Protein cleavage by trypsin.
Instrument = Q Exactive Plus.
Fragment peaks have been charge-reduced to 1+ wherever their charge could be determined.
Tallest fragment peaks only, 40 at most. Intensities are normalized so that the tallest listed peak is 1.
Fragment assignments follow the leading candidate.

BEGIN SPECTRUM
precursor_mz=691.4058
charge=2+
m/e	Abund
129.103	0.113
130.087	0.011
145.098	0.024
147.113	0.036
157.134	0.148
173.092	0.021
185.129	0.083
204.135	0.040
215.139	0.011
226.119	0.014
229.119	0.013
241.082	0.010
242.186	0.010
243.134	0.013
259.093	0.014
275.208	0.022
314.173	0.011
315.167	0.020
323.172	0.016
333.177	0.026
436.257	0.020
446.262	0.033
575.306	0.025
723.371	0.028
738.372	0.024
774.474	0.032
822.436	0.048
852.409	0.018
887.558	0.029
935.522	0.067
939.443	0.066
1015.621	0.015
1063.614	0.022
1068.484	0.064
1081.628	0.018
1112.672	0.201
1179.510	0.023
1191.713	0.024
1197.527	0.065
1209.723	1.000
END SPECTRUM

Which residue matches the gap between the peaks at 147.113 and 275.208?
Gap 128.095: lysine (K), residue mass 128.095.

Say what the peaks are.
147.113 [y1], 275.208 [y2], 774.474 [y7], 887.558 [y8], 1015.621 [y9], 1112.672 [y10], 1209.723 [y11], 173.092 [b2], 129.103 [y1-18], 130.087 [y1-17], 1191.713 [y11-18], 145.098 [a2], 226.119 [int(PQ)], 229.119 [int(EV)], 242.186 [int(LK)], 323.172 [int(PPQ)], 436.257 [int(PPQI)]

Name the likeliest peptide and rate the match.
TAPPQISAEVLKK, probability 0.99

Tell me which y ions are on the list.
y1, y2, y7, y8, y9, y10 and y11.

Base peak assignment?
The annotation at m/z 1209.723 is y11, which stands for the last 11 residues (PPQISAEVLKK), charge 1+.